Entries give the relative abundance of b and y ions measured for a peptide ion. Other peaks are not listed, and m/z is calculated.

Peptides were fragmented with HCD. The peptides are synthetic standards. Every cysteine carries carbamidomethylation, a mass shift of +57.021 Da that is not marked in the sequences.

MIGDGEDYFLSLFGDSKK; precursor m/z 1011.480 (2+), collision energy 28
<peaks>
> 147.113/8 y1
> 245.132/35 b2
> 302.153/11 b3
> 362.240/27 y3
> 417.180/16 b4
> 534.288/40 y5
> 681.357/52 y6
> 718.271/13 b7
> 794.441/31 y7
> 803.393/38 y14^2
> 860.907/13 y15^2
> 881.473/98 y8
> 889.418/100 y16^2
> 938.427/6 b17^2
> 945.960/30 y17^2
> 994.557/62 y9
> 1028.403/9 b9
> 1141.625/64 y10
> 1304.688/49 y11
> 1419.715/42 y12
> 1488.672/6 b13
> 1605.780/24 y14
> 1720.807/8 y15
> 1777.828/39 y16
</peaks>

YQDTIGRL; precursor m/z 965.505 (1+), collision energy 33
<peaks>
> 292.129/17 b2
> 345.224/7 y3
> 407.156/15 b3
> 458.309/7 y4
> 508.204/22 b4
> 559.356/100 y5
> 621.288/7 b5
> 674.383/8 y6
> 834.410/22 b7
</peaks>

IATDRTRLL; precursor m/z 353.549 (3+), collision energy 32
<peaks>
> 132.102/5 y1
> 185.128/2 b2
> 245.186/3 y2
> 329.680/1 b6^2
> 329.722/21 y5^2
> 387.235/3 y6^2
> 401.287/3 y3
> 407.730/7 b7^2
> 437.759/21 y7^2
> 464.272/11 b8^2
> 473.277/100 y8^2
> 502.335/10 y4
</peaks>

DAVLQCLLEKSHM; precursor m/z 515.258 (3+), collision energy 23
<peaks>
> 150.058/1 y1
> 187.071/21 b2
> 286.140/17 b3
> 372.689/1 y6^2
> 374.149/1 y3
> 399.224/3 b4
> 429.231/1 y7^2
> 502.244/1 y4
> 509.246/8 y8^2
> 573.276/29 y9^2
> 629.818/100 y10^2
> 631.287/1 y5
> 679.352/51 y11^2
> 714.871/1 y12^2
> 744.371/1 y6
> 857.455/1 y7
> 1017.486/1 y8
</peaks>

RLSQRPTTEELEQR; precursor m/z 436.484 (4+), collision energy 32
<peaks>
> 175.119/27 y1
> 270.192/2 b2
> 273.156/4 y4^2
> 303.178/46 y2
> 321.196/10 b5^2
> 420.246/9 b7^2
> 432.220/83 y3
> 470.770/23 b8^2
> 535.291/82 b9^2
> 545.304/34 y4
> 599.812/100 b10^2
> 656.354/13 b11^2
> 674.347/11 y5
</peaks>

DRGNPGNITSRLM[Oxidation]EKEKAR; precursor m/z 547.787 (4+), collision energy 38
<peaks>
> 175.119/22 y1
> 222.104/2 b4^2
> 246.156/5 y2
> 270.630/4 b5^2
> 272.135/3 b2
> 299.141/12 b6^2
> 316.198/3 y5^2
> 329.157/1 b3
> 356.162/5 b7^2
> 374.251/16 y3
> 390.199/1 b11^3
> 412.704/2 b8^2
> 443.200/100 b4
> 455.582/2 y11^3
> 493.277/2 y12^3
> 503.294/19 y4
> 510.779/1 y8^2
> 531.291/2 y13^3
> 582.649/2 y15^3
> 584.794/1 b11^2
> 588.830/1 y9^2
> 597.274/28 b6
> 631.389/6 y5
> 632.346/15 y10^2
> 641.337/3 b12^2
> 682.869/50 y11^2
> 711.317/44 b7
> 739.411/14 y12^2
> 760.431/3 y6
> 796.433/14 y13^2
> 824.401/2 b8
> 824.944/5 y14^2
> 873.470/1 y15^2
</peaks>